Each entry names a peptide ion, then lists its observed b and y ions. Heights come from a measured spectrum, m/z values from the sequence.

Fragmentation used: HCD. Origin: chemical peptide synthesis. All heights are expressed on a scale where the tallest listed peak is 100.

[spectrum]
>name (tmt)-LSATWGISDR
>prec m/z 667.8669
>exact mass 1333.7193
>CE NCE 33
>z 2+
m/e | Rel. Int. | Ion
:--- | :--- | :---
175.12 | 100 | y1
290.15 | 4 | y2
343.25 | 41 | b1
377.18 | 6 | y3
430.29 | 15 | b2
490.26 | 2 | y4
501.32 | 15 | b3
547.28 | 11 | y5
602.37 | 27 | b4
733.36 | 8 | y6
788.45 | 14 | b5
834.41 | 12 | y7
845.47 | 38 | b6
905.45 | 11 | y8
958.56 | 23 | b7
992.48 | 46 | y9
1045.59 | 6 | b8
1160.61 | 44 | b9

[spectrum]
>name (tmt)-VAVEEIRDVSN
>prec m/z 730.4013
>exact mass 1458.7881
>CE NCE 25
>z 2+
m/e | Rel. Int. | Ion
:--- | :--- | :---
133.06 | 3 | y1
220.09 | 8 | y2
329.24 | 64 | b1
400.28 | 22 | b2
499.34 | 21 | b3
513.81 | 21 | b7^2
571.32 | 68 | b8^2
620.86 | 36 | b9^2
628.39 | 25 | b4
664.37 | 36 | b10^2
703.37 | 100 | y6
757.43 | 97 | b5
832.42 | 15 | y7
870.51 | 6 | b6
961.46 | 9 | y8
1060.53 | 8 | y9
1131.56 | 23 | y10

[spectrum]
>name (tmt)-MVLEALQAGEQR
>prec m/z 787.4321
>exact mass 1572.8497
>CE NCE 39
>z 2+
m/e | Rel. Int. | Ion
:--- | :--- | :---
175.12 | 43 | y1
303.18 | 67 | y2
361.21 | 100 | b1
432.22 | 3 | y3
460.28 | 65 | b2
489.24 | 9 | y4
560.28 | 14 | y5
573.36 | 31 | b3
688.34 | 9 | y6
702.41 | 55 | b4
801.42 | 10 | y7
872.46 | 30 | y8
886.53 | 23 | b6
1001.50 | 16 | y9
1014.59 | 10 | b7
1085.62 | 3 | b8
1114.59 | 21 | y10
1142.64 | 2 | b9
1213.65 | 18 | y11
1271.69 | 2 | b10

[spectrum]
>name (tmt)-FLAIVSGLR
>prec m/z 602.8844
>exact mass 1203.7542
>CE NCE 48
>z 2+
m/e | Rel. Int. | Ion
:--- | :--- | :---
175.12 | 84 | y1
288.20 | 5 | y2
345.22 | 10 | y3
377.24 | 71 | b1
432.26 | 11 | y4
490.32 | 56 | b2
531.32 | 8 | y5
561.36 | 100 | b3
644.41 | 5 | y6
674.44 | 37 | b4
715.45 | 10 | y7
773.51 | 6 | b5
828.53 | 9 | y8
860.54 | 3 | b6
917.57 | 1 | b7

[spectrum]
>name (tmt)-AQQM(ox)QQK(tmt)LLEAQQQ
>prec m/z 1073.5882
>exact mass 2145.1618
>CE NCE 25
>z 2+
m/e | Rel. Int. | Ion
:--- | :--- | :---
147.08 | 2 | y1
275.14 | 8 | y2
301.21 | 5 | b1
403.19 | 7 | y3
429.27 | 6 | b2
474.23 | 6 | y4
557.32 | 5 | b3
603.27 | 5 | y5
659.37 | 5 | b7^2
704.36 | 2 | b4
715.91 | 11 | b8^2
716.36 | 6 | y6
772.46 | 27 | b9^2
829.44 | 5 | y7
832.42 | 4 | b5
836.98 | 59 | b10^2
872.49 | 28 | b11^2
923.49 | 3 | y13^2
936.52 | 61 | b12^2
960.48 | 4 | b6
1000.55 | 100 | b13^2
1186.70 | 4 | y8
1314.76 | 2 | y9
1317.73 | 3 | b7
1430.82 | 4 | b8
1442.82 | 2 | y10
1543.90 | 4 | b9
1672.95 | 2 | b10
1743.98 | 3 | b11